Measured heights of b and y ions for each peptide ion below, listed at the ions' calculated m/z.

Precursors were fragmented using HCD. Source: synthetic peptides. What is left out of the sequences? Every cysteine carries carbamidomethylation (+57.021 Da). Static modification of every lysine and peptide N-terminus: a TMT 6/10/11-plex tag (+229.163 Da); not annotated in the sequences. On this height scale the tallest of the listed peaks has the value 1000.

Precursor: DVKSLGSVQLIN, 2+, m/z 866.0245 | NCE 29
133.061|30 "y1"
246.145|40 "y2"
345.197|50 "b1"
444.266|10 "b2"
529.834|30 "b6++"
573.350|110 "b7++"
622.884|190 "b8++"
686.914|1000 "b9++"
743.456|800 "b10++"
799.998|320 "b11++"
801.523|20 "b3"
1001.640|10 "b5"
1145.693|10 "b7"
1244.761|20 "b8"
1372.820|20 "b9"

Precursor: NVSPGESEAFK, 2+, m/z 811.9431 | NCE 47
344.213|1000 "b1"
376.276|200 "y1"
443.282|230 "b2"
523.344|90 "y2"
530.314|140 "b3"
594.381|60 "y3"
684.388|20 "b5"
723.424|10 "y4"
810.456|20 "y5"
813.430|20 "b6"
900.462|10 "b7"
1093.573|20 "y8"

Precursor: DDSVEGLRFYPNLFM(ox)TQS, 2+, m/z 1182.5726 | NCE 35
234.108|147 "y2"
335.156|118 "y3"
345.197|412 "b1"
460.224|1000 "b2"
482.192|59 "y4"
547.256|235 "b3"
624.825|29 "b9++"
646.325|206 "b4"
706.356|147 "b10++"
754.883|59 "b11++"
775.367|382 "b5"
811.904|500 "b12++"
832.389|118 "b6"
868.446|618 "b13++"
941.980|882 "b14++"
945.473|118 "b7"
953.440|59 "y8"
1015.498|177 "b15++"
1066.022|59 "b16++"
1101.574|88 "b8"
1130.051|88 "b17++"
1248.642|59 "b9"
1411.706|177 "b10"
1622.801|88 "b12"
1735.885|59 "b13"

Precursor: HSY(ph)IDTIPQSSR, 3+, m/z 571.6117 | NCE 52
175.119|730 "y1"
184.118|160 "b1++"
227.634|120 "b2++"
262.151|120 "y2"
349.149|300 "b3++"
349.183|160 "y3"
367.229|1000 "b1"
454.261|870 "b2"
463.205|50 "b5++"
477.242|290 "y4"
574.294|870 "y5"
697.291|210 "b3"
810.375|40 "b4"
925.402|110 "b5"

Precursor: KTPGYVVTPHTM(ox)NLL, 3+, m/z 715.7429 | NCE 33
245.186|30 "y2"
294.218|50 "b1++"
344.742|140 "b2++"
359.229|10 "y3"
421.779|70 "b4++"
503.310|280 "b5++"
552.845|490 "b6++"
587.428|80 "b1"
602.379|450 "b7++"
652.903|1000 "b8++"
701.429|60 "b9++"
744.371|10 "y6"
769.958|180 "b10++"
820.482|30 "b11++"
841.424|40 "y7"
1005.613|20 "b5"
1104.682|30 "b6"
1203.750|40 "b7"
1304.798|60 "b8"

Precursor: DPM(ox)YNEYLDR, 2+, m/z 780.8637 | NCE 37
175.119|667 "y1"
290.146|42 "y2"
345.197|1000 "b1"
403.230|31 "y3"
442.250|42 "b2"
566.293|188 "y4"
589.285|52 "b3"
695.336|42 "y5"
752.349|21 "b4"
809.379|62 "y6"
866.392|21 "b5"
972.442|125 "y7"
995.434|42 "b6"
1158.497|10 "b7"
1216.530|42 "y9"
1386.609|10 "b9"

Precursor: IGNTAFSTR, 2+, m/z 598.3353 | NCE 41
175.119|1000 "y1"
276.167|170 "y2"
343.254|340 "b1"
363.199|140 "y3"
400.276|200 "b2"
510.267|130 "y4"
514.319|430 "b3"
581.304|170 "y5"
615.366|840 "b4"
682.352|100 "y6"
686.403|860 "b5"
796.395|70 "y7"
833.472|250 "b6"
853.416|540 "y8"
920.504|100 "b7"